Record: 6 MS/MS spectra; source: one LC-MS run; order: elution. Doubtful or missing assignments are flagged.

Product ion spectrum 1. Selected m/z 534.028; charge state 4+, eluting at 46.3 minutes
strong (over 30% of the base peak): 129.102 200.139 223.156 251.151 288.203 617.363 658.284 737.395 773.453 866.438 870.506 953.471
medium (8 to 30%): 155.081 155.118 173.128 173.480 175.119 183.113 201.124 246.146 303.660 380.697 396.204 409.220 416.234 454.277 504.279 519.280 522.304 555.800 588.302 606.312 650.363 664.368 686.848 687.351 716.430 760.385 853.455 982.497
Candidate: HLYEDPRQHSPGVLTDLR (almost certain)
Chemical formula: C93H145N29O29
Explained peaks:
- y1, 175.119
- a2, 223.156
- b2, 251.151
- y2, 288.203
- b3-H2O, 396.204
- y4, 504.279
- int(PRQH), 519.280
- int(PRQHS), 606.312
- y5, 617.363
- b5, 658.284
- y6, 716.430
- y7, 773.453
- y8, 870.506

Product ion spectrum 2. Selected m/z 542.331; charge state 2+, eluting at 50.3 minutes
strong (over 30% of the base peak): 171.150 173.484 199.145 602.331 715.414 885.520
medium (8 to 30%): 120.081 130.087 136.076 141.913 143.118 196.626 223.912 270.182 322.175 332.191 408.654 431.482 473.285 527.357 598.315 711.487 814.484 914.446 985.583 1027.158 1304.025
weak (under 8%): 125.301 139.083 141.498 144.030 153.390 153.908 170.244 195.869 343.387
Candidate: VVAVIEANIR (almost certain)
Chemical formula: C48H86N14O14
Explained peaks:
- a2, 171.150
- b2, 199.145
- b3, 270.182
- y4, 473.285
- y5, 602.331
- y6, 715.414
- y7, 814.484
- y8, 885.520

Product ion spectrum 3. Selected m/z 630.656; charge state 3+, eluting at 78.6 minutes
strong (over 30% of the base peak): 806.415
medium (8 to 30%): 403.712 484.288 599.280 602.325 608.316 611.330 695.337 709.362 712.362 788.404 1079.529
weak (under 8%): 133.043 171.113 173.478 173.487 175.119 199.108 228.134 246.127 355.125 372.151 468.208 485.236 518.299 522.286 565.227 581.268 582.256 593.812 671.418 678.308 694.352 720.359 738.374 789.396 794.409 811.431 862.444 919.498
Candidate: QENLNLVC(cam)IPTSFQAR (almost certain)
Chemical formula: C81H132N24O26S
Explained peaks:
- immonium C(cam), 133.043
- int(PT-CO), 171.113
- y1, 175.119
- int(PT), 199.108
- int(NL), 228.134
- b3-NH3, 355.125
- b3, 372.151
- y7++, 403.712
- b4-NH3, 468.208
- b4, 485.236
- b5-H2O, 581.268
- b5-NH3, 582.256
- b5, 599.280
- y5, 608.316
- b6-H2O, 694.352
- b6-NH3, 695.337
- y6, 709.362
- b6, 712.362
- y7-H2O, 788.404
- y7-NH3, 789.396
- b7-NH3, 794.409
- y7, 806.415
- b7, 811.431
- y8, 919.498
- y9, 1079.529

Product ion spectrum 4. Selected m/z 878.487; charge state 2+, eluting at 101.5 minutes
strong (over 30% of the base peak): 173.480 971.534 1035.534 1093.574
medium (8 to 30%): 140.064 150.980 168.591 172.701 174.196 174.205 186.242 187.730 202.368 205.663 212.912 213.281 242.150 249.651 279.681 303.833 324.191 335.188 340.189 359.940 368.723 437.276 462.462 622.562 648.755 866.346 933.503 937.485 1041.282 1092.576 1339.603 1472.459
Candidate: (pyro)-QVILQVGVINEAQFSK (highly likely)
Chemical formula: C80H130N20O24
Explained peaks:
- b3, 324.191
- b4, 437.276
- y9, 1035.534
- y10, 1092.576

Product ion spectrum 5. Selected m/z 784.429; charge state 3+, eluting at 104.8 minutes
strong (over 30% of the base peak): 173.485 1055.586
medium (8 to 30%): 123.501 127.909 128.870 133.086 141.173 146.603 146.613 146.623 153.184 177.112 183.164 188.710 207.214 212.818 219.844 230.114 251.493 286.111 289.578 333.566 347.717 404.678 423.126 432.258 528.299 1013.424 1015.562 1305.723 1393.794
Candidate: (pyro)-QPIPSEGLQLHLPQVLADAVSR (about even)
Explained peaks:
- y4, 432.258
- y10++, 528.299
- y19++, 1015.562
- y10, 1055.586
- y12, 1305.723

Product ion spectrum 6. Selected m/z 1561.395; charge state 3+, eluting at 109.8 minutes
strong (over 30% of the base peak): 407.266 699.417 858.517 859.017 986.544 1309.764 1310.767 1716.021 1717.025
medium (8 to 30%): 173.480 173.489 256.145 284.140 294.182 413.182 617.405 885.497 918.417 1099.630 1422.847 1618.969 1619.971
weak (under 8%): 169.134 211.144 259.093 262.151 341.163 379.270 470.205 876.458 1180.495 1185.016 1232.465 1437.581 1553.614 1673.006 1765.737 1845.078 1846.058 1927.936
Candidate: STETVERDNM(ox)EEDNVEESEEEGPWEPPVLPILTWPVLQSR (highly likely)
Chemical formula: C202H309N51O75S
Explained peaks:
- int(LP), 211.144
- int(PW-CO), 256.145
- int(EE), 259.093
- y2, 262.151
- int(PW), 284.140
- int(PPV), 294.182
- int(GPW), 341.163
- int(PPVL), 407.266
- int(PWE), 413.182
- int(EGPW), 470.205
- int(PPVLPI), 617.405
- y6, 699.417
- y15++, 858.517
- y15++ isotope, 859.017
- y7, 885.497
- b8, 918.417
- y8, 986.544
- y9, 1099.630
- y11, 1309.764
- y11 isotope, 1310.767
- y12, 1422.847
- b12, 1437.581
- y14, 1618.969
- y14 isotope, 1619.971
- y15, 1716.021
- y15 isotope, 1717.025
- y16, 1845.078

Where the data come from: Sample origin: Homo sapiens. The study asks how the antiviral kinase PKR changes host glucose metabolism, and proposes that it phosphorylates and inhibits ribose 5-phosphate isomerase A (RPIA). In this proteomics part, split-Venus-tagged RPIA was co-expressed in PKR-suppressed HEK293 cells with either wild-type PKR or kinase-dead PKR (K296R). Complexes were captured by GFP-Trap to map phosphorylated residues. Recorded for this sample: strain: HEK293 (PKR suppressed); material: cells; time: 48 h after transfection; extract: GFP-Trap pull-down, tryptic digest. The enzyme used for digestion was trypsin. Instrument | Orbitrap Fusion.